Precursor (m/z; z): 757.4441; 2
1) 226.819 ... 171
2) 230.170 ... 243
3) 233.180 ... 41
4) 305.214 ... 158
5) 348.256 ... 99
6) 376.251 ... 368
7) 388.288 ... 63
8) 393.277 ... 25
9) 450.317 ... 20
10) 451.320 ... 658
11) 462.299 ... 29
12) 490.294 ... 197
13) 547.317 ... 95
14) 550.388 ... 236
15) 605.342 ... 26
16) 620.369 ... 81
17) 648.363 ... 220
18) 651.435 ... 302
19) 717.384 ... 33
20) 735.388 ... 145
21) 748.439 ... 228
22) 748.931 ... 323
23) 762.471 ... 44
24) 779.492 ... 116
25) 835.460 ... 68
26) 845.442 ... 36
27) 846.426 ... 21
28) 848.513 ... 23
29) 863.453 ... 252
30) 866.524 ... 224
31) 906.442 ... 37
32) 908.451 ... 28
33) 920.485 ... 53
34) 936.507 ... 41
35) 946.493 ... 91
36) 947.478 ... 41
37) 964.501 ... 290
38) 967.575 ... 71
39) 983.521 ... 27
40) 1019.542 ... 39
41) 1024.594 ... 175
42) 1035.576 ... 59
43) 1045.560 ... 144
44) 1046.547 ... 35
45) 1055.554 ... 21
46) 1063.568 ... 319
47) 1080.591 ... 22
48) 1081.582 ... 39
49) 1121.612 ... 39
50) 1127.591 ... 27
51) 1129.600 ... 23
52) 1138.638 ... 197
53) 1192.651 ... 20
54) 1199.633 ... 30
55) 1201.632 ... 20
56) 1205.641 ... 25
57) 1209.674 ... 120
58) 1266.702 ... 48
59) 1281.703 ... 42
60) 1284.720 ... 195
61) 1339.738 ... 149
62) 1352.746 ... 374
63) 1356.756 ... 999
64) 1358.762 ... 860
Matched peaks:
y1: 451.32
b1: 376.25
precursor-NH3++: 748.93
b8: 1063.57
y3: 651.44
b7: 964.50
b6: 863.45
y2: 550.39
precursor-H2O++: 748.44
y5: 866.52
b4: 648.36
y8: 1138.64
b2: 490.29
y7: 1024.59
cleaved tag: 305.21
b5: 735.39
b8-H2O: 1045.56
y4: 779.49
a1: 348.26
b3: 547.32
b7-H2O: 946.49
a4: 620.37
y6: 967.58
a6: 835.46
a8: 1035.58
y4-NH3: 762.47
a7: 936.51
b7-NH3: 947.48
y8-NH3: 1121.61
b6-H2O: 845.44
b8-NH3: 1046.55
b5-H2O: 717.38
a2: 462.30
y5-H2O: 848.51
b6-NH3: 846.43
Ranking:
* (tmtpro)-ANGTSQTVK(tmtpro): very strong
Modifications: a TMTpro tag on the N-terminus and a TMTpro tag on K9
Molecular formula: C52[13C]14H114N14[15N]4O21
Calculated mass: 1512.8757 Da
Matched intensity: 59%
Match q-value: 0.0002
Order taken from the database: none

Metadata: Digestion protease: trypsin. Mass spectrometer: Orbitrap Fusion Lumos.